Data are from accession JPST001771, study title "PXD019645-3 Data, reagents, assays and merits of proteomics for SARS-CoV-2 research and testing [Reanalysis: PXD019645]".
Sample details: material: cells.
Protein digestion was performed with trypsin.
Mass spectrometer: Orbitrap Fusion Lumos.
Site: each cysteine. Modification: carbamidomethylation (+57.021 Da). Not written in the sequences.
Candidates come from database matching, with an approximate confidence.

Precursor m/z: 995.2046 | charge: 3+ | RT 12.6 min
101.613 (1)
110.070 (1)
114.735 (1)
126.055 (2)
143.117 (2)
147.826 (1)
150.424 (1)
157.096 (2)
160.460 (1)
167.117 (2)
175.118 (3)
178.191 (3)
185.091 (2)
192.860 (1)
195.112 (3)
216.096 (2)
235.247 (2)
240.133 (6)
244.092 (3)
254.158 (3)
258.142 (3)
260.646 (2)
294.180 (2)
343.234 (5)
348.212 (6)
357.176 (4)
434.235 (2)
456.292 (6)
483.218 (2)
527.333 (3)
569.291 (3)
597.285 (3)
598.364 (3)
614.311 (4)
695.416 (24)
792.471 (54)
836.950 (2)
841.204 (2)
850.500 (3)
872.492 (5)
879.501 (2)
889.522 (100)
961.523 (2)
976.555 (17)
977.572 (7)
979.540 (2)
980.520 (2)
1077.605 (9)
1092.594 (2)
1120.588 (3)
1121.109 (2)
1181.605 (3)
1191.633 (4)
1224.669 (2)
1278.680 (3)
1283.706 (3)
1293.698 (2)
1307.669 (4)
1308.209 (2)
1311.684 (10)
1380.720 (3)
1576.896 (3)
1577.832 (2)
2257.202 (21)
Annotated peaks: 157.10 = SP-CO internal; 167.12 = PP-CO internal; 175.12 = y(1); 185.09 = SP internal; 195.11 = PP internal; 216.10 = NT internal; 240.13 = b(3)-H2O; 244.09 = NE internal; 254.16 = PR internal; 258.14 = b(3); 294.18 = PPV internal; 348.21 = y(7)++; 357.18 = INE internal; 434.24 = PPPAA internal; 456.29 = y(4); 527.33 = y(5); 597.29 = b(6)-NH3; 598.36 = y(6); 614.31 = b(6); 695.42 = y(7); 792.47 = y(8); 836.95 = y(17)++; 872.49 = y(9)-NH3; 889.52 = y(9); 976.56 = y(10); 1077.61 = b(10); 1120.59 = y(22)-NH3++; 1191.63 = y(12); 1224.67 = b(11); 1278.68 = y(13); 1283.71 = a(12); 1293.70 = b(12)-H2O; 1311.68 = b(12); 2257.20 = y(22)
Best hit: LSGINEIPRPFSPPVTSNTSPPPAAPLAR [confident, 99%]
Intensity explained: 82%
Backbone bonds with an ion: 16 of 28
Measured neutral mass: 2982.592 Da
Order taken from the database: L1-G3, I4-E6, P8-P10, P13-T16, N18-T19, P26-A28